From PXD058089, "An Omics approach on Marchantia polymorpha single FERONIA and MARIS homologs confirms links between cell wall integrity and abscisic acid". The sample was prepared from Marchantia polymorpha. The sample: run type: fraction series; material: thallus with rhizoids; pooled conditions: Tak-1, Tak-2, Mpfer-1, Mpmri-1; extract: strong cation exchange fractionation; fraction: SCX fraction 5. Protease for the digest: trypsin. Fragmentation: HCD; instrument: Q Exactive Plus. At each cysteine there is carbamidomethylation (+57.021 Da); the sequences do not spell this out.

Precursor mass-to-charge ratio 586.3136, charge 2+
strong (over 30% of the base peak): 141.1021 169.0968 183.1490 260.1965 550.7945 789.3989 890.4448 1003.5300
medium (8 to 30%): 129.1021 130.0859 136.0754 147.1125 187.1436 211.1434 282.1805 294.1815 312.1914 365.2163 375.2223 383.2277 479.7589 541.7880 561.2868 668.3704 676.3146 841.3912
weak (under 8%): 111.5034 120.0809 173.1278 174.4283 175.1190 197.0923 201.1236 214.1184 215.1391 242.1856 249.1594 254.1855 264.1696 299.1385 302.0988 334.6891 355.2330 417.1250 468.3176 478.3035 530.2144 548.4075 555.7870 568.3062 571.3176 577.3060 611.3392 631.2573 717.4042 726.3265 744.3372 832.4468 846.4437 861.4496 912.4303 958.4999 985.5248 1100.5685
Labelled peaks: 147.1125 y1+; 260.1965 y2+; 375.2223 y3+; 561.2868 y5+; 676.3146 y6+; 789.3989 y7+; 890.4448 y8+; 1003.5300 y9+; 550.7945 y10++; 169.0968 b2+; 282.1805 b3+; 383.2277 b4+; 611.3392 b6+; 912.4303 b9+; 129.1021 y1-H2O+; 130.0859 y1-NH3+; 242.1856 y2-H2O+; 985.5248 y9-H2O+; 541.7880 y10-H2O++; 264.1696 b3-H2O+; 365.2163 b4-H2O+; 478.3035 b5-H2O+; 141.1021 a2+; 254.1855 a3+; 355.2330 a4+; 577.3060 precursor-H2O++; 183.1490 int PL-CO; 187.1436 int LT-CO; 211.1434 int PL; 215.1391 int LT; 294.1815 int PLT-H2O; 302.0988 int DGE; 312.1914 int PLT; 417.1250 int DGED
Rank 1: APLTLDGEDLK (0.99)
Explained intensity: 82% | Bonds covered: 9 of 10 | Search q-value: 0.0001 | Protein: Peptidase M1 leukotriene A4 hydrolase/aminopeptidase C-terminal domain-containing protein (AXG93_3102s1340, A0A176W8A8) | Species: Marchantia polymorpha | Stretches of unproven order: G7-E8